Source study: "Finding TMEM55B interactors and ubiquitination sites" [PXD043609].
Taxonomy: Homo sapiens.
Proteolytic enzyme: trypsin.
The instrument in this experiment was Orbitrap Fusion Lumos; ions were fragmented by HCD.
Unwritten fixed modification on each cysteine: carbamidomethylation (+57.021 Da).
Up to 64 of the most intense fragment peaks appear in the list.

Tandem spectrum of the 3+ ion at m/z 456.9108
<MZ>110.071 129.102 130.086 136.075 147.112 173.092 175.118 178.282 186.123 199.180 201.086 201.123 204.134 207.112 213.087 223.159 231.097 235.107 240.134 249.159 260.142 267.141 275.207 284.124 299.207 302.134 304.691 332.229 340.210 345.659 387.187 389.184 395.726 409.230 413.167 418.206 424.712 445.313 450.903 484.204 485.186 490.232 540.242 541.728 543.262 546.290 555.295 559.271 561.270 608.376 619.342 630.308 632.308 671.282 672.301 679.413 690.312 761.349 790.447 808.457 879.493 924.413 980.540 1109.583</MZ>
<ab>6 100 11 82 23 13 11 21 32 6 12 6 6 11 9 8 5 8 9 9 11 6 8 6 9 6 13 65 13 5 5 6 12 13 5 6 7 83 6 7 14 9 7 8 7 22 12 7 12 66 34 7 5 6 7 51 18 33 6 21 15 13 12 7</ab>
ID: MKETAEAYLGKK
Estimated confidence: 0.99
Formula: C60H101N15O19S
Monoisotopic mass: 1367.7119 Da
Intensity explained: 84%
Cleavages seen: 11 of 11
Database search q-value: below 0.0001
Source protein: Endoplasmic reticulum chaperone BiP (HSPA5, P11021)
Species: Homo sapiens
Order not fixed by the main ion series: none
Peak identities:
147.11	y1
275.21	y2
332.23	y3
445.31	y4
223.16	y4^2
608.38	y5
304.69	y5^2
679.41	y6
340.21	y6^2
808.46	y7
879.49	y8
980.54	y9
1109.58	y10
555.30	y10^2
619.34	y11^2
260.14	b2
389.18	b3
490.23	b4
561.27	b5
690.31	b6
345.66	b6^2
761.35	b7
924.41	b8
129.10	y1-18
130.09	y1-17
790.45	y7-18
395.73	y7-18^2
546.29	y10-18^2
543.26	b5-18
672.30	b6-18
450.90	parent-18^3
173.09	int TA
186.12	int GK
201.09	int AE
207.11	int AY-28
213.09	int ET-18
231.10	int ET
235.11	int AY
284.12	int ETA-18
299.21	int LGK
302.13	int ETA
136.08	imm(Y)